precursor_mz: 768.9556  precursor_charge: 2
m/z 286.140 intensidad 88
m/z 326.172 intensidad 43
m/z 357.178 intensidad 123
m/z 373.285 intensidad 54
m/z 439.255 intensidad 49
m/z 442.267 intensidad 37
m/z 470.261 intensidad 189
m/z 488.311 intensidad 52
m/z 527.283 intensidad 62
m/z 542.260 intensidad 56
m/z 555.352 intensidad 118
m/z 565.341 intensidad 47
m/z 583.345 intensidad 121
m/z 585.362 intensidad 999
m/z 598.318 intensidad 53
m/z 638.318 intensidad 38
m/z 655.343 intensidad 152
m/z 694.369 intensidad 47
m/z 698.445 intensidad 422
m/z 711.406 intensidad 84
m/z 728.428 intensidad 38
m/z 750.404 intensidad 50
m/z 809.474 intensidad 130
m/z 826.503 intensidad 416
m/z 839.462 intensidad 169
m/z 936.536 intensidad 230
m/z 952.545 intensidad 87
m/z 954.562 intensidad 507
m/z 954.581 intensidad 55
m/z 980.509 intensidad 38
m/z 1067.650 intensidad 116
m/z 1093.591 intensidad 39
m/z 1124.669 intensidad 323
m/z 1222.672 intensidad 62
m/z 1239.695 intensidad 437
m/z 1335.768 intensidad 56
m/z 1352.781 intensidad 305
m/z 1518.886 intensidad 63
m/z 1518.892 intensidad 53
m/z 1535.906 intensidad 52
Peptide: AIIDGLQQLPDLIK
ID confidence: 99%
Other possibilities: none
Modified residues: none
Chemical formula: C70H121N17O21
Theoretical neutral mass: 1535.8923 Da
Bonds covered: 10 of 13
Observed mass: 1535.897 Da
Explained peaks: 286.140 (int. IDG); 326.172 (int. LPD); 373.285 (y3); 439.255 (int. LPDL); 442.267 (a5); 470.261 (b5); 488.311 (y4); 555.352 (a6); 583.345 (b6); 585.362 (y5); 698.445 (y6); 711.406 (b7); 809.474 (y7-NH3); 826.503 (y7); 839.462 (b8); 952.545 (b9); 954.562 (y8); 1067.650 (y9); 1124.669 (y10); 1222.672 (y11-NH3); 1239.695 (y11); 1352.781 (y12)

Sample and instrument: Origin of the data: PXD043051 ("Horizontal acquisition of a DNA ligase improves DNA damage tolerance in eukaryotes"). Material from Adineta vaga was analysed. The sample: material: whole animal soluble protein extract. Cleavage enzyme: trypsin. The data come from timsTOF Pro.